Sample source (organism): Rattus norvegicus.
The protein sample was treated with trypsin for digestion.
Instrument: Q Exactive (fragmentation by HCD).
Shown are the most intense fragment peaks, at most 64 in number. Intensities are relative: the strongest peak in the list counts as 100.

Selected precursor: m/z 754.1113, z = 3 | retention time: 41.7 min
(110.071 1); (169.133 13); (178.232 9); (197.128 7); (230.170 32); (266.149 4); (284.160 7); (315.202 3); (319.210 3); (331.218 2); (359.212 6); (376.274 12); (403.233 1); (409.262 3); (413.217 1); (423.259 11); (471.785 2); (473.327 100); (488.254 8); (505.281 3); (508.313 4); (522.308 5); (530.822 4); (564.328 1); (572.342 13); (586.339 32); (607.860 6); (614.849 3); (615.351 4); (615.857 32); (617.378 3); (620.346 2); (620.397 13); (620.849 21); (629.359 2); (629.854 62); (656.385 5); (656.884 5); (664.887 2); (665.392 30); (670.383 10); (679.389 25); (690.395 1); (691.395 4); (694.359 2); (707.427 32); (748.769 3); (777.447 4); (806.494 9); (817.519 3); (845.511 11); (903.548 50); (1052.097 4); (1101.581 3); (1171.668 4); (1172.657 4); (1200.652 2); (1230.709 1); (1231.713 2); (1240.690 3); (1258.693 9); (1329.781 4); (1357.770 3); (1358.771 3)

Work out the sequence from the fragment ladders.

The precursor appears at m/z 754.1113 with charge 3+; its neutral mass is 2259.312 Da.

y series, reading in from the C-terminus, initial value water plus a proton (19.018):
y1 376.274: +357.256 = K(+229.16)
y2 473.327: +97.053 = P
y3 620.397: +147.070 = F
y4 707.427: +87.030 = S
y5 806.494: +99.067 = V
y6 903.548: +97.054 = P
From the final y ion to the full peptide (MH+): 1356.77 = a gap that this step does not resolve

b ions in order from the N-terminus, measured from a proton (1.007):
b1 359.212: +358.205 = E with the terminal +229.16
b2 488.254: +129.042 = E
b3 845.511: +357.257 = K(+229.16)
b ion 1171.668: +326.157 = a gap that this step does not resolve
b ion 1258.693: +87.025 = S
b ion 1357.770: +99.077 = V

What the steps support is (+229.16)-EEK(+229.16){326.157}SVPVSFPK(+229.16); they leave the rest open.

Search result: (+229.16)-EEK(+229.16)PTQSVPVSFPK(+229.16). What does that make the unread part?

PTQ accounts for the 326.157 gap (calc. 326.159).
Whole peptide: calculated 2259.308 Da, measured 2259.312.

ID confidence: 99%
Peak assignments:
473.327: y2
629.854: b7++
903.548: y6
230.170: intact tag
586.339: b6++
707.427: y4
679.389: b8++
620.849: b7-H2O++
169.133: int(VP-CO)
620.397: y3
376.274: y1
845.511: b3
423.259: b3++
670.383: b8-H2O++
1258.693: b7
806.494: y5
488.254: b2
197.128: int(VP)
284.160: int(SVP)
359.212: b1
522.308: b5++
1329.781: a8
1171.668: b6
266.149: int(SVP-H2O)
777.447: b10++
1358.771: b8 13C
1357.770: b8
1240.690: b7-H2O
817.519: a3
471.785: b4++
331.218: a1
1231.713: a7 13C
690.395: y4-NH3
1230.709: a7